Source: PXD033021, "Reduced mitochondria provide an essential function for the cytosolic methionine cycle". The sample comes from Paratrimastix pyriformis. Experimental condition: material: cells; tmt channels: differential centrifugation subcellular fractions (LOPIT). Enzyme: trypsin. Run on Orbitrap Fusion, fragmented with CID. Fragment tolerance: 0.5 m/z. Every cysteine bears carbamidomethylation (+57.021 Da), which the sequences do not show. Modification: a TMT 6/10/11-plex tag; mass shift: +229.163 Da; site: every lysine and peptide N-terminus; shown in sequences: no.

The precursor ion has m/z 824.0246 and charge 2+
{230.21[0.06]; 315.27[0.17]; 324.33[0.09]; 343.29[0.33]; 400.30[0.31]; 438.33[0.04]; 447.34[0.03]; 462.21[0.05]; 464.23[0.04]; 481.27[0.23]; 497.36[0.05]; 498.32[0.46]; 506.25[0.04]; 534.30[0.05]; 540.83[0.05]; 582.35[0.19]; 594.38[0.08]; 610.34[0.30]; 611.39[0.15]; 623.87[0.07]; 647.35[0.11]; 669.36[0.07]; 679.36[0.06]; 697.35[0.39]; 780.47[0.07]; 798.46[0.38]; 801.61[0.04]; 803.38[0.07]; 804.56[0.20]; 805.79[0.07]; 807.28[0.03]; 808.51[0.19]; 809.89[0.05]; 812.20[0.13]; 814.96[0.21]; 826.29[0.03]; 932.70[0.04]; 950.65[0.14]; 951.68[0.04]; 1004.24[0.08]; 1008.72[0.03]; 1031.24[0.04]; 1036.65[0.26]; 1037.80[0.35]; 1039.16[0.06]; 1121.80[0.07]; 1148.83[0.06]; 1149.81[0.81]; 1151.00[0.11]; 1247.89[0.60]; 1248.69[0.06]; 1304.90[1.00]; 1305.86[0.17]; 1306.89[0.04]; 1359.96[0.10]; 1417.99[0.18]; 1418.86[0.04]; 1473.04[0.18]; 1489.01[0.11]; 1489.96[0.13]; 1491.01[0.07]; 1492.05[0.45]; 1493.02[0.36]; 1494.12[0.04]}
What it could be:
1. LGPLSEPLLPLLR 99%
Modifications: only the fixed ones
Elemental formula: C75[13C]4H136N17[15N]O19
Precursor mass error: +0.8 ppm
Intensity explained: 68%
Bonds covered: 9 of 12
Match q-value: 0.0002
Species: Paratrimastix pyriformis
Order not fixed by the main ion series: E6-L8, P10-L11
Marked peaks: 315.27 = a1 | 343.29 = b1 | 400.30 = b2 | 481.27 = y4-NH3 | 497.36 = b3 | 498.32 = y4 | 582.35 = a4 | 594.38 = y5-NH3 | 610.34 = b4 | 669.36 = a5 | 679.36 = b5-H2O | 697.35 = b5 | 804.56 = y7-NH3 | 808.51 = b6-H2O | 814.96 = prec-H2O++ | 932.70 = y8-H2O | 950.65 = y8 | 951.68 = y8 iso1 | 1008.72 = a8 | 1036.65 = b8 | 1037.80 = y9 | 1121.80 = a9 | 1149.81 = b9 | 1151.00 = b9 iso1 | 1247.89 = y11 | 1248.69 = y11 iso1 | 1304.90 = y12 | 1305.86 = y12 iso1 | 1359.96 = b11 | 1473.04 = b12